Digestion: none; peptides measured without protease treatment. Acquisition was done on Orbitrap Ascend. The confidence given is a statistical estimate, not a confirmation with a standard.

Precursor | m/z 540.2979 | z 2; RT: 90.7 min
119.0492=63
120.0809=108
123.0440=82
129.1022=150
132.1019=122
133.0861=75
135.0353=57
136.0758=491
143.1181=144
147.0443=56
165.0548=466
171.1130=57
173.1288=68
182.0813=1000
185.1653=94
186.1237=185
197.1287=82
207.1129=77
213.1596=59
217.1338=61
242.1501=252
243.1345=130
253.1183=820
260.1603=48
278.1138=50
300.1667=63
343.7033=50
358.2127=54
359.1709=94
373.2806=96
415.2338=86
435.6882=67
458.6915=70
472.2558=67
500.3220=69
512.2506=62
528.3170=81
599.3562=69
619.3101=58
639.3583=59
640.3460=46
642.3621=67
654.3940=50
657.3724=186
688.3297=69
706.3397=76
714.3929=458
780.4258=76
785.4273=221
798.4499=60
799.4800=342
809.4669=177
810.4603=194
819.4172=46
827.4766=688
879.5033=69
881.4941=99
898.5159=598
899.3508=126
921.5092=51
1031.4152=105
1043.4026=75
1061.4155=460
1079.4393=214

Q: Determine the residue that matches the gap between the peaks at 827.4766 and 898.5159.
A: A difference of 71.0393 is observed; it matches alanine (A), residue mass 71.0371.

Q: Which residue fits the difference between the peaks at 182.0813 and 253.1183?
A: That is a gap of 71.0370, so it matches alanine (A) (residue mass 71.0371).

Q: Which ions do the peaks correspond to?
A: 182.0813 (y1) | 253.1183 (y2) | 780.4258 (y7) | 186.1237 (b2) | 300.1667 (b3) | 657.3724 (b6) | 714.3929 (b7) | 827.4766 (b8) | 898.5159 (b9) | 639.3583 (b6-18) | 640.3460 (b6-17) | 809.4669 (b8-18) | 881.4941 (b9-17) | 799.4800 (a8) | 143.1181 (internal-LG-28) | 171.1130 (internal-LG) | 242.1501 (internal-GIA) | 358.2127 (internal-PFL) | 359.1709 (internal-NPF) | 415.2338 (internal-PFLG) | 472.2558 (internal-NPFL) | 528.3170 (internal-PFLGI) | 599.3562 (internal-PFLGIA) | 120.0809 (imm. F) | 136.0758 (imm. Y)

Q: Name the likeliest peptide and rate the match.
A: GKNPFLGIAY (confident)

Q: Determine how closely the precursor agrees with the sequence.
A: +0.1 ppm, based on a calculated m/z of 540.2978.

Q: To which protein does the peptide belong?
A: Cell cycle control protein 50A (TMEM30A, Q9NV96), residues 320 to 329; it is shared, with other genes numbering 1.

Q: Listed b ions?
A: b2, b3, b6, b7, b8 and b9.